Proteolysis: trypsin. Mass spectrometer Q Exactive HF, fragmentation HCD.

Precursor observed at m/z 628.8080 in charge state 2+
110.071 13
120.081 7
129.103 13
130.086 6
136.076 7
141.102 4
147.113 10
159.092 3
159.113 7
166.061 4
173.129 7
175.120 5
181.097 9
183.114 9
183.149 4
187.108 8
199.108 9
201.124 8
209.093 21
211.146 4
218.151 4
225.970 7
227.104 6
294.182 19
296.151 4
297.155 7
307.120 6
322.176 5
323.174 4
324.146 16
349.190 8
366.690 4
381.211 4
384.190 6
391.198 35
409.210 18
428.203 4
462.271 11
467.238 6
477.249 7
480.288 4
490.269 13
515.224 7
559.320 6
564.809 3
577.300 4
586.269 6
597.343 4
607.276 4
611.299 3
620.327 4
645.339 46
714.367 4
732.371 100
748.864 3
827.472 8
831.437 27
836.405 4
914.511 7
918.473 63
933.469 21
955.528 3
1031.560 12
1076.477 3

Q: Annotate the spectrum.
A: [(147.113, "y(1) +K"), (294.182, "y(2) +F"), (933.469, "y(9)"), (467.238, "y(9)^2"), (324.146, "b(2) +WH"), (129.103, "y(1)-H2O"), (130.086, "y(1)-NH3"), (462.271, "y(4)-H2O"), (577.300, "y(5)-H2O"), (296.151, "a(2)"), (110.071, "Imm-H"), (120.081, "Imm-F"), (159.092, "Imm-W")]

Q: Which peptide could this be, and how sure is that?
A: WHPPGSDSVFK, probability 99%